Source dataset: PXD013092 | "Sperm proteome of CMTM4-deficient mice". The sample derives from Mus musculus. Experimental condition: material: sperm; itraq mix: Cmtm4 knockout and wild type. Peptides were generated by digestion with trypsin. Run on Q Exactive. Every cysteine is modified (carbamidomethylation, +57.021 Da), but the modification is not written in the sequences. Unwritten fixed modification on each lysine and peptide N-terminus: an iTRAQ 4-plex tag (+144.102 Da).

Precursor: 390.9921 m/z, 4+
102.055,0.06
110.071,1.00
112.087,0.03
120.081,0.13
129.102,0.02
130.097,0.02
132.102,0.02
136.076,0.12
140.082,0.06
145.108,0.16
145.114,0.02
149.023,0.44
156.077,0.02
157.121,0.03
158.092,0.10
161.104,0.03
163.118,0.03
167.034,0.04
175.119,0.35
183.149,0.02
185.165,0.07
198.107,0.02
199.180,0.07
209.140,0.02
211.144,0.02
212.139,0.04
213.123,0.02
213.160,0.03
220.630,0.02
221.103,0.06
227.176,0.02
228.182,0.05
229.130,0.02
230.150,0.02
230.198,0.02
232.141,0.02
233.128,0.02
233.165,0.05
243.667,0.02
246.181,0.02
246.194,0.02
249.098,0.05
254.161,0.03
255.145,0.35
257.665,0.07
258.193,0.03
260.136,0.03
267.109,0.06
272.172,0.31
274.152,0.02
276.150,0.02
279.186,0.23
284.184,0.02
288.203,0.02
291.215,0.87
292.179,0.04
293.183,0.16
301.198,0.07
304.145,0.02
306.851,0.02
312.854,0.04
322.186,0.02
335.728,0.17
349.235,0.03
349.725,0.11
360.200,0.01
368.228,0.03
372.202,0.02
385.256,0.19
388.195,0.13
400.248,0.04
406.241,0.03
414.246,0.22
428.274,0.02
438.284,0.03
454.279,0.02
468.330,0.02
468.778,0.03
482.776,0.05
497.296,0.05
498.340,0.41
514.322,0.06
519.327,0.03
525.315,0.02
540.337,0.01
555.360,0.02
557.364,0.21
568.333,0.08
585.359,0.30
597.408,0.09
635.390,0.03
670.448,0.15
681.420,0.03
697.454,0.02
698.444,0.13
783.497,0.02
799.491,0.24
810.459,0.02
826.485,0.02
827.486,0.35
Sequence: RVNAIEHVIIPR
Certainty: 0.99
Chemical formula: C67[13C]3H121N22[15N]O17
Calculated mass: 1559.9382 Da
Mass error: +0.7 ppm
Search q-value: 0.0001
Precursor neutral mass: 1559.939 Da
Residues whose order the peaks leave open: R1-N3
Assigned peaks:
Imm-E 102.06
Imm-H 110.07
Imm-R-NH3 112.09
cleaved tag 145.11
y1-NH3 158.09
y1 175.12
IP-CO internal 183.15
VI-CO internal 185.17
II-CO internal 199.18
IP internal 211.14
VI internal 213.16
II internal 227.18
EH-H2O internal 249.10
y2-H2O 254.16
y2-NH3 255.15
b3²⁺ 257.67
EH internal 267.11
y2 272.17
b4²⁺ 293.18
b7³⁺ 322.19
b5²⁺ 349.73
y3-NH3 368.23
y3 385.26
b6²⁺ 414.25
b7²⁺ 482.78
b3-NH3 497.30
y4 498.34
b3 514.32
a4 557.36
b4-NH3 568.33
b4 585.36
y5 597.41
a5 670.45
b5-NH3 681.42
b5 698.44
a6 799.49
b6-NH3 810.46
b6 827.49